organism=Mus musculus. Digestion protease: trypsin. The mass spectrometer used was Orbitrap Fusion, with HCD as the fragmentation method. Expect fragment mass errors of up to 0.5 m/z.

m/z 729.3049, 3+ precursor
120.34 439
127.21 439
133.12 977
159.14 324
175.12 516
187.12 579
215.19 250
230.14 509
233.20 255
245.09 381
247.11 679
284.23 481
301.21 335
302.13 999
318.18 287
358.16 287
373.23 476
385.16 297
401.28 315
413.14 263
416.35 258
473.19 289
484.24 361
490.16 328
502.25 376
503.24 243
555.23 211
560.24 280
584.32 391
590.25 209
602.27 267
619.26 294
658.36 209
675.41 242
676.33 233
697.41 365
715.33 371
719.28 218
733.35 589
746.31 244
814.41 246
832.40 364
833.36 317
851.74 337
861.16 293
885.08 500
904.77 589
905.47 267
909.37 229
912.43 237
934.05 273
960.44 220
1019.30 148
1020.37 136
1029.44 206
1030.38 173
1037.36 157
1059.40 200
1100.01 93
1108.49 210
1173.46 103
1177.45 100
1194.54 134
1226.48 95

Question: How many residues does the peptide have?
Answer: Number of residues: 21.

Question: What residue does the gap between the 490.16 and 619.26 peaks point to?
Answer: They sit 129.10 apart, and that matches glutamate (E) (residue mass 129.04).

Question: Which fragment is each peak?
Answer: b3 (302.13), y1 (133.12), y2 (247.11), b8 (733.35), b2 (187.12), b5 (502.25), b8-H2O (715.33), b9 (832.40), b5-H2O (484.24), y5 (490.16), a2 (159.14), b4 (401.28), y6 (619.26), y5-NH3 (473.19), y3 (318.18), y6-NH3 (602.27), b9-H2O (814.41), b10 (960.44), b7-H2O (658.36), b12 (1194.54), y11 (1226.48)

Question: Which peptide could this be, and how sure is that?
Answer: {"VSDVTSSGVQSFDEEEGDANN": "firm"}

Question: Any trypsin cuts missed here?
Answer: No missed sites.

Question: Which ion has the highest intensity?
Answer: m/z 302.13: b3, the first 3 residues (VSD), charge 1+.

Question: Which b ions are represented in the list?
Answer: b2, b3, b4, b5, b8, b9, b10 and b12.